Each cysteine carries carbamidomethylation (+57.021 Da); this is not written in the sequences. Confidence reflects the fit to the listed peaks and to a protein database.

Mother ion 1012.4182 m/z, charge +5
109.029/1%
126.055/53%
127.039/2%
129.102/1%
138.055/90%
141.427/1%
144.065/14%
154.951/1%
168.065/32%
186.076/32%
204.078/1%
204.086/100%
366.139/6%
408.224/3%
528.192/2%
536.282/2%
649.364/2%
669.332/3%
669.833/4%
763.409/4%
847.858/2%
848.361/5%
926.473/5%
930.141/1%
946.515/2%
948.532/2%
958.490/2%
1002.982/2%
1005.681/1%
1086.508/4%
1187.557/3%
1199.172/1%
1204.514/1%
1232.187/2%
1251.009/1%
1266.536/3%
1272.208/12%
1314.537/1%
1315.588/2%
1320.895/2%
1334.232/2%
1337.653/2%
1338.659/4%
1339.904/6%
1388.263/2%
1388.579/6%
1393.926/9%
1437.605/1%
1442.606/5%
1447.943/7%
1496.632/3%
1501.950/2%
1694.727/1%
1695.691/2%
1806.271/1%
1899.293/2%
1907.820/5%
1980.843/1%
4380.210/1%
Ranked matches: no peptide assigned
Measured neutral mass: 5057.055 Da

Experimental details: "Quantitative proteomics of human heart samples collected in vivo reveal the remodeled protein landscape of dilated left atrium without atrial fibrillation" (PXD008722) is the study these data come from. organism=Homo sapiens. Sample conditions: material: right atrium biopsy; clinical group: mitral valve regurgitation; fraction: 10. Proteins were subjected to digestion with trypsin. Acquisition details: instrument Q Exactive, fragmentation HCD.